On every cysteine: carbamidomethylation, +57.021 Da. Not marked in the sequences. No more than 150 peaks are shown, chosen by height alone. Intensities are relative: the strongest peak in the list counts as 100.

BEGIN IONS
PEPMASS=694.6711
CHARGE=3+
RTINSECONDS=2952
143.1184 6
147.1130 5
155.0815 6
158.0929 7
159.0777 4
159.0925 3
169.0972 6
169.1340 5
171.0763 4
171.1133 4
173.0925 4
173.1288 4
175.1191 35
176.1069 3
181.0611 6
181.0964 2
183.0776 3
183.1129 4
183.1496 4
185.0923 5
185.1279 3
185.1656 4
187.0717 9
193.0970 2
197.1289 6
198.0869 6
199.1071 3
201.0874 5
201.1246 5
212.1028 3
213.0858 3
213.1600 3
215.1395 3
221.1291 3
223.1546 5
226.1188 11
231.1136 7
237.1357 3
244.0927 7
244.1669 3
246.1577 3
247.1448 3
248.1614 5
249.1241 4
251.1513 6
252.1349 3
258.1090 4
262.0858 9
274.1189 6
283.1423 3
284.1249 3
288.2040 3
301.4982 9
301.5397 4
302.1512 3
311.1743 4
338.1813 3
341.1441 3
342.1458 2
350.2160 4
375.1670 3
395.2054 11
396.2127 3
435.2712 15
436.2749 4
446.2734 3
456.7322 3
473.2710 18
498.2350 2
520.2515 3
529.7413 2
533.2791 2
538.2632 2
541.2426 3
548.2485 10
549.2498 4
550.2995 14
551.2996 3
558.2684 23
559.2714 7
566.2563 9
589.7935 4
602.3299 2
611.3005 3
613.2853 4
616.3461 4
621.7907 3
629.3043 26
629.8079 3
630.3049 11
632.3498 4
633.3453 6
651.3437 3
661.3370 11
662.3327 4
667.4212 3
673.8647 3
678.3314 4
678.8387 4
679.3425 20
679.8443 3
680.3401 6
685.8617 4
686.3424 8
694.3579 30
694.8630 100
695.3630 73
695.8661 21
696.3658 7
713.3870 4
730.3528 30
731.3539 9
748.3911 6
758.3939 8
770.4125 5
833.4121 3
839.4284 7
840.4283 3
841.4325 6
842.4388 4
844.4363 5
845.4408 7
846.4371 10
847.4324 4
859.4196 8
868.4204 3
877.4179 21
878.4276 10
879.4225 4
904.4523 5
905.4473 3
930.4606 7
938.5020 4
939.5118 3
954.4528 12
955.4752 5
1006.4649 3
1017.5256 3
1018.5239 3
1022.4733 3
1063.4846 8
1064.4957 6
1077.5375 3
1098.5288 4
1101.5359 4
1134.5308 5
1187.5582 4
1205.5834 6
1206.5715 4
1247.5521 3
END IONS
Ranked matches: {"EAEVHLPTAAGEFTAYGYR": 0.99}
Formula: C94H136N24O30
Theoretical neutral mass: 2080.9854 Da
Intensity explained: 36%
Backbone bonds with an ion: 13 of 18
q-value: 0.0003
Observed mass: 2080.991 Da
Stretches of unproven order: E1-A2, E3-H5, P7-A9
Explained peaks: 175.12 -> y1+, 730.35 -> y6+, 629.30 -> y5+, 558.27 -> y4+, 877.42 -> y7+, 679.34 -> b6+, 954.45 -> b18++, 630.30 -> y5+ isotope, 661.34 -> b6-H2O+, 395.21 -> y3+, 878.43 -> y7+ isotope, 548.25 -> b5-H2O+, 566.26 -> b5+, 187.07 -> int GE, 731.35 -> y6+ isotope, 1063.48 -> y9+, 158.09 -> y1-NH3+, 231.11 -> int FT-H2O, 930.46 -> b9-H2O+, 559.27 -> y4+ isotope, 680.34 -> b6+ isotope, 251.15 -> int HL, 1205.58 -> b12+, 1064.50 -> y9+ isotope, 1134.53 -> y10+, 201.09 -> b2+, 223.15 -> int HL-CO, 173.09 -> a2+, 159.08 -> int GE-CO, 249.12 -> int FT, 171.11 -> int PT-CO, 258.11 -> int AGE, 549.25 -> b5-H2O+ isotope, 868.42 -> y16-NH3++, 1006.46 -> y8+, 651.34 -> a6+, 221.13 -> int FT-CO, 396.21 -> y3+ isotope, 237.14 -> int VH, 183.08 -> b2-H2O+, 541.24 -> y4-NH3+, 199.11 -> int PT, 338.18 -> y2+, 181.10 -> int PT-H2O, 538.26 -> a5+

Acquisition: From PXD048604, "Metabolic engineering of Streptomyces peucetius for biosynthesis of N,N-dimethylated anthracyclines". In terms of species, the sample is from Streptomyces peucetius subsp. caesius. Digested with trypsin. Fragmentation by HCD; spectra measured on Q Exactive HF.